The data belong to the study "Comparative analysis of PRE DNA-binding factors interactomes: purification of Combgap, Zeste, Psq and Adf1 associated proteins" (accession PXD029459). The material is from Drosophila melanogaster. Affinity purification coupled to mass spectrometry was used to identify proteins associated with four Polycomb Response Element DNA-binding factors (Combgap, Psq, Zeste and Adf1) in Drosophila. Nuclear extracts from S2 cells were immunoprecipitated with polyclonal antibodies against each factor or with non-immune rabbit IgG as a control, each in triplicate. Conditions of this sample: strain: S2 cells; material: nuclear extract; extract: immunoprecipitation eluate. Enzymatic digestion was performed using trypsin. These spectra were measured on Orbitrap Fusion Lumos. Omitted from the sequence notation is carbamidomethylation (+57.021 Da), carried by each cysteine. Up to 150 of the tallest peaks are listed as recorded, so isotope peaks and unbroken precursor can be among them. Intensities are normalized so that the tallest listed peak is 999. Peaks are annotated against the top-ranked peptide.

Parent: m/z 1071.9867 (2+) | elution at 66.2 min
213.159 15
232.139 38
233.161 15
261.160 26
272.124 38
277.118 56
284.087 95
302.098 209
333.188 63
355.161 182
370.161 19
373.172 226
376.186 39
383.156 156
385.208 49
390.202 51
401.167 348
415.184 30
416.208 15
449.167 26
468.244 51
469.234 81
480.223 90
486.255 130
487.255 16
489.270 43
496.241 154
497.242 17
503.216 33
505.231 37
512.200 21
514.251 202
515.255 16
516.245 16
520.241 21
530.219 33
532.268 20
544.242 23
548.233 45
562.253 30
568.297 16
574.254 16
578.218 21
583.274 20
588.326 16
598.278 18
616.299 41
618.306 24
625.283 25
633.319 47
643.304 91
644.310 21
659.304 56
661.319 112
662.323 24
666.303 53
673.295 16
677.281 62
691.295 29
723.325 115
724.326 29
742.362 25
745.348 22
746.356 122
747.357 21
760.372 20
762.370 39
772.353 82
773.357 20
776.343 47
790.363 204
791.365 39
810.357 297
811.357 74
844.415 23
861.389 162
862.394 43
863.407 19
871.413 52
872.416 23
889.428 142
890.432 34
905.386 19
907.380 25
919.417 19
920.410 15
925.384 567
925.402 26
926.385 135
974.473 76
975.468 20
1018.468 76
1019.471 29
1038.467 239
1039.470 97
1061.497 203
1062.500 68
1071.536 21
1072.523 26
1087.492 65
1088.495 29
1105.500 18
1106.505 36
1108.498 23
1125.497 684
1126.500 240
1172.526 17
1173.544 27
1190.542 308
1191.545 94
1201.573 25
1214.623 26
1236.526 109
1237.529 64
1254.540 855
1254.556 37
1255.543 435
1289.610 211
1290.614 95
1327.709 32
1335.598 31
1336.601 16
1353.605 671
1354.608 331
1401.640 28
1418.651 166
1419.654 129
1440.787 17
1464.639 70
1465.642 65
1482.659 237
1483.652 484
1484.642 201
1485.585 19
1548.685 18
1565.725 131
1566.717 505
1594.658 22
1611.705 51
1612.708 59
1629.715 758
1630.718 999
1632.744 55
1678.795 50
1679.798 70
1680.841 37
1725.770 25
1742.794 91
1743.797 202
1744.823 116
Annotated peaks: 232.14 -> y2 +GR | 333.19 -> y3 +T | 480.22 -> y4 +M[Oxidation] | 666.30 -> y5 +W | 723.33 -> y6 +G | 810.36 -> y7 +S | 925.38 -> y8 +D | 1038.47 -> y9 +I | 1125.50 -> y10 +S | 1254.54 -> y11 +E | 1353.61 -> y12 +V | 1482.66 -> y13 +E | 1629.72 -> y14 +F | 1742.79 -> y15 +I | 302.10 -> b3 +EGD | 401.17 -> b4 +V | 514.25 -> b5 +I | 661.32 -> b6 +F | 790.36 -> b7 +E | 889.43 -> b8 +V | 1018.47 -> b9 +E | 1105.50 -> b10 +S | 746.36 -> y7-64 | 861.39 -> y8-64 | 907.38 -> y8-18 | 974.47 -> y9-64 | 1061.50 -> y10-64 | 1190.54 -> y11-64 | 1236.53 -> y11-18 | 1289.61 -> y12-64 | 1335.60 -> y12-18 | 1418.65 -> y13-64 | 1464.64 -> y13-18 | 1565.73 -> y14-64 | 1611.71 -> y14-18 | 1612.71 -> y14-17 | 1725.77 -> y15-17 | 284.09 -> b3-18 | 383.16 -> b4-18 | 496.24 -> b5-18 | 643.30 -> b6-18 | 772.35 -> b7-18 | 871.41 -> b8-18 | 1087.49 -> b10-18 | 373.17 -> a4 | 486.26 -> a5 | 762.37 -> a7 | 213.16 -> internal VI | 261.16 -> internal IF | 272.12 -> internal GDV | 277.12 -> internal FE | 376.19 -> internal FEV | 385.21 -> internal GDVI | 390.20 -> internal IFE | 489.27 -> internal VIFE | 505.23 -> internal FEVE | 487.26 -> a5 M+1 | 497.24 -> b5-18 M+1 | 515.26 -> b5 M+1 | 644.31 -> b6-18 M+1 | 662.32 -> b6 M+1 | 724.33 -> y6 M+1 | 747.36 -> y7-64 M+1 | 773.36 -> b7-18 M+1 | 791.37 -> b7 M+1 | 811.36 -> y7 M+1 | 862.39 -> y8-64 M+1 | 872.42 -> b8-18 M+1 | 890.43 -> b8 M+1 | 926.39 -> y8 M+1 | 975.47 -> y9-64 M+1 | 1019.47 -> b9 M+1 | 1039.47 -> y9 M+1 | 1062.50 -> y10-64 M+1 | 1088.50 -> b10-18 M+1 | 1126.50 -> y10 M+1 | 1191.55 -> y11-64 M+1 | 1237.53 -> y11-18 M+1 | 1255.54 -> y11 M+1 | 1290.61 -> y12-64 M+1 | 1336.60 -> y12-18 M+1 | 1354.61 -> y12 M+1 | 1419.65 -> y13-64 M+1 | 1465.64 -> y13-18 M+1 | 1630.72 -> y14 M+1
Candidate: EGDVIFEVESIDSGWM[Oxidation]TGR (99%)
PTMs: oxidation on M16
Elemental formula: C92H139N23O34S
Theoretical neutral mass: 2141.9576 Da
Intensity explained: 79%
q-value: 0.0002